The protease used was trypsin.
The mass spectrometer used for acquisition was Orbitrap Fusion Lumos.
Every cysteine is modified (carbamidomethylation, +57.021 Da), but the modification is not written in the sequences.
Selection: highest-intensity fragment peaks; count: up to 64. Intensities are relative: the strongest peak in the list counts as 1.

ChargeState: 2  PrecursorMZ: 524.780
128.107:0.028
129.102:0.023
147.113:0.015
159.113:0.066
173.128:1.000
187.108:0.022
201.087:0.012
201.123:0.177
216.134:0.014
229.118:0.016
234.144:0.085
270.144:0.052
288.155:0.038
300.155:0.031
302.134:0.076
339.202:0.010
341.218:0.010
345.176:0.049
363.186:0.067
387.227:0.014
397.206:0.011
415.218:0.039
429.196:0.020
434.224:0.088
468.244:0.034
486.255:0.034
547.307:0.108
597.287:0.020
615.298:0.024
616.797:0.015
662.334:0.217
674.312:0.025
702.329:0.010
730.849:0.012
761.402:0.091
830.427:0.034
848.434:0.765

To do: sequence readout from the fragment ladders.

The neutral mass is 1047.545 Da for the 2+ precursor at m/z 524.780.

Take water plus a proton (19.018) as the start and read the y series from the C-terminus:
y1 147.113: +128.095 = K
y2 234.144: +87.031 = S
y3 363.186: +129.042 = E
y4 434.224: +71.038 = A
y5 547.307: +113.083 = L/I
y6 662.334: +115.027 = D
y7 761.402: +99.068 = V
y8 848.434: +87.032 = S
The gap from the last y ion to the whole peptide (MH+) is 200.12, which corresponds to possibly L/I + S, or T + V

b ions in order from the N-terminus, measured from a proton (1.007):
b2 201.123: +200.116 = possibly L/I + S, or T + V
b3 288.155: +87.032 = S
b4 387.227: +99.072 = V

Reading, N- to C-terminus: (200.116 Da)SVDLAESK (unresolved stretches are given as masses). Mass does not tell L from I, so L stands for either.

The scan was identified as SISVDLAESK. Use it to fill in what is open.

The gap of 200.116 is SI, calculated 200.116.
The peptide's calculated mass is 1047.545 Da.

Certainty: high
Peaks accounted for:
- 173.128: a(2)
- 848.434: y(8)
- 662.334: y(6)
- 201.123: b(2)
- 547.307: y(5)
- 761.402: y(7)
- 434.224: y(4)
- 234.144: y(2)
- 302.134: internal SVD
- 363.186: y(3)
- 159.113: internal SV-CO
- 270.144: b(3)-H2O
- 345.176: y(3)-H2O
- 415.218: internal ISVD
- 288.155: b(3)
- 830.427: y(8)-H2O
- 300.155: internal DLA
- 129.102: y(1)-H2O
- 187.108: internal SV
- 429.196: internal DLAE
- 229.118: internal DL
- 147.113: y(1)
- 216.134: y(2)-H2O
- 387.227: b(4)
- 201.087: internal AE